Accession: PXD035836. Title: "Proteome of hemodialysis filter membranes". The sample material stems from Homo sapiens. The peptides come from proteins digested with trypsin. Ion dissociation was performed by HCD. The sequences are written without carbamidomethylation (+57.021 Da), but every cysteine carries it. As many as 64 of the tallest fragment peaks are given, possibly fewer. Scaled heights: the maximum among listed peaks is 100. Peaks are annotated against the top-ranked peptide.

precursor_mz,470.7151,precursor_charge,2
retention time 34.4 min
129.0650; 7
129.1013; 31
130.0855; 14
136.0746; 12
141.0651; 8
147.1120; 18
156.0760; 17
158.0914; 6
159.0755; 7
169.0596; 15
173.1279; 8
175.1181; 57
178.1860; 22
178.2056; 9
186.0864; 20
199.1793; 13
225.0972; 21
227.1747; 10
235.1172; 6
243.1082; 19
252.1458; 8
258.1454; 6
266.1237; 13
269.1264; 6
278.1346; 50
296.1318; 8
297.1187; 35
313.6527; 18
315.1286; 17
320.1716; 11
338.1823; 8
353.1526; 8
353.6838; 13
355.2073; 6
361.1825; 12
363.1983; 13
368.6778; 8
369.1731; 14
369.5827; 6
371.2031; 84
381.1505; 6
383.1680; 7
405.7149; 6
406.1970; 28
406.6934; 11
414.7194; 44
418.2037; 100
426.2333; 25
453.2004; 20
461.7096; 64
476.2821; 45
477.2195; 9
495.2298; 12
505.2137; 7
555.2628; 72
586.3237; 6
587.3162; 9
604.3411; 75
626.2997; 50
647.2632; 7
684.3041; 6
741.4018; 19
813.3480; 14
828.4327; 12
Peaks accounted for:
129.0650: int. GA
158.0914: y1-NH3
159.0755: a2
169.0596: b2-H2O
175.1181: y1
186.0864: int. GQ
266.1237: int. AHG
269.1264: y5-H2O++
278.1346: y5++
297.1187: b3-H2O
313.6527: y6++
315.1286: b3
361.1825: y3
368.6778: y7-H2O++
369.1731: y7-NH3++
381.1505: int. HGAD
406.1970: y8++
418.2037: y4
461.7096: prec-H2O++
505.2137: b5-H2O
555.2628: y5
626.2997: y6
First choice: EGQAHGADR (99%)
Chemical formula: C36H57N15O15
Monoisotopic mass: 939.4159 Da
Backbone bonds with an ion: 6 of 8
Measured neutral mass: 939.416 Da
Specificity: one end was not made by the enzyme
Order taken from the database: G2-Q3, A7-D8